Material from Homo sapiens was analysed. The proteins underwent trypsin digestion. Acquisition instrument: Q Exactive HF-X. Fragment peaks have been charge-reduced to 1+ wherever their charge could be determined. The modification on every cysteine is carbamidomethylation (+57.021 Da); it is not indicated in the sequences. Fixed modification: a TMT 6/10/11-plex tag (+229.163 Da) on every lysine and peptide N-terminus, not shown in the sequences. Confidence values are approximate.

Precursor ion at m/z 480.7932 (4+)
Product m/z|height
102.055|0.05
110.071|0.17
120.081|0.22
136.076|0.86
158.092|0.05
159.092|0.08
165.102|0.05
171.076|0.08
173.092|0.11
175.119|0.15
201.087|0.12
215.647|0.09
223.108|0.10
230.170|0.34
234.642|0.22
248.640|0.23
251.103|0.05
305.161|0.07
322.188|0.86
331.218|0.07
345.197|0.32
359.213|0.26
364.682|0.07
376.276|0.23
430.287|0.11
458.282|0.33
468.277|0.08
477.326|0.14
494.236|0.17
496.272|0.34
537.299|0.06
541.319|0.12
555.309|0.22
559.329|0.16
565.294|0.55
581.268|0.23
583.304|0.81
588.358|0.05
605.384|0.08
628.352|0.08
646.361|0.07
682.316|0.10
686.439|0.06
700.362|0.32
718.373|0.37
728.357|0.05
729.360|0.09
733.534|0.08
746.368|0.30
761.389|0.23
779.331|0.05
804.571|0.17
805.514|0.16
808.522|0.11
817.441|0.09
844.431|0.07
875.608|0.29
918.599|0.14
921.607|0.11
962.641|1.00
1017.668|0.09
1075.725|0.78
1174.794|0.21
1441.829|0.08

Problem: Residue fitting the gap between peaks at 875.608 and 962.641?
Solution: The peaks are 87.033 apart, matching serine (S) with residue mass 87.032.

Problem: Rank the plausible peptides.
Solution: EHSYVLSAAKK
How sure: firm, 99%

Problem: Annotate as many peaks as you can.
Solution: 102.055 imm. E, 110.071 imm. H, 136.076 imm. Y, 223.108 internal SY-CO, 230.170 cleaved tag, 248.640 b2++, 251.103 internal SY, 331.218 a1, 359.213 b1, 364.682 b4-H2O++, 376.276 y1, 468.277 a2, 496.272 b2, 555.309 a3, 565.294 b3-H2O, 583.304 b3, 718.373 a4, 728.357 b4-H2O, 733.534 y2, 746.368 b4, 804.571 y3, 875.608 y4, 962.641 y5, 1075.725 y6, 1174.794 y7

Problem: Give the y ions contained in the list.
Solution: y1, y2, y3, y4, y5, y6 and y7.